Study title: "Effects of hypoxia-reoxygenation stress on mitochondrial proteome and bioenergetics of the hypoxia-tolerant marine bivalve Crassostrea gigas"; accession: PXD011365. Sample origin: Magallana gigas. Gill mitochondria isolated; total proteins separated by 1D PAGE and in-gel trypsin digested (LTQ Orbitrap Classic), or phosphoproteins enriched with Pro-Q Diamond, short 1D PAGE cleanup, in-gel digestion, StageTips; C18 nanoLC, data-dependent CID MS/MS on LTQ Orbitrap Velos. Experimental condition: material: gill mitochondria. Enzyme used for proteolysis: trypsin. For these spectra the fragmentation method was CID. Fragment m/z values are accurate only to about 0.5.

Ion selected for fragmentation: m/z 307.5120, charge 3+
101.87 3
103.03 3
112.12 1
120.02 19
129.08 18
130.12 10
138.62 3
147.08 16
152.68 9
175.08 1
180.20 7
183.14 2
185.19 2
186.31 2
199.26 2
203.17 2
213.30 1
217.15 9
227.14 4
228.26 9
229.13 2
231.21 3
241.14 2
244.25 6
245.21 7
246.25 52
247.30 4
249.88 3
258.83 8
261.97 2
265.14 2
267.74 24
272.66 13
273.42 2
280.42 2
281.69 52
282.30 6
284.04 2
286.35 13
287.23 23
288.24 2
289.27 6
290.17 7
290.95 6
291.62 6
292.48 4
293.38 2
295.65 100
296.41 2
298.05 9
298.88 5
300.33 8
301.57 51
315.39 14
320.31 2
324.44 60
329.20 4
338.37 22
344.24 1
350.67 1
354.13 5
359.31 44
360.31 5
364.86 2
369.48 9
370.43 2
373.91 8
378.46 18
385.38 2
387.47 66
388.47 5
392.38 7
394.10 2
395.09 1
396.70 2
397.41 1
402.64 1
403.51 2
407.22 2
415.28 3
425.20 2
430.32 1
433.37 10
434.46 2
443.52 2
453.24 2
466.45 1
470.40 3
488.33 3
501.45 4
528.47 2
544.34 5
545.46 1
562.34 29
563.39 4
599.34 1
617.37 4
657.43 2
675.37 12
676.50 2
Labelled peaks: 147.08 is y1 +K, 246.25 is y2 +V, 359.31 is y3 +L, 488.33 is y4 +E, 617.37 is y5 +E, 387.47 is y6++ +R, 152.68 is b2++ +FR, 433.37 is b3 +E, 217.15 is b3++, 562.34 is b4 +E, 281.69 is b4++, 675.37 is b5 +L, 338.37 is b5++, 129.08 is y1-H2O, 228.26 is y2-H2O, 287.23 is b2-NH3, 415.28 is b3-H2O, 544.34 is b4-H2O, 272.66 is b4-H2O++, 301.57 is parent-H2O+++, 360.31 is y3 iso1, 434.46 is b3 iso1, 545.46 is b4-H2O iso1, 563.39 is b4 iso1, 676.50 is b5 iso1
Candidate sequences: {"FREELVK": 0.75, "anything else": 0.25}
Precursor neutral mass: 919.514 Da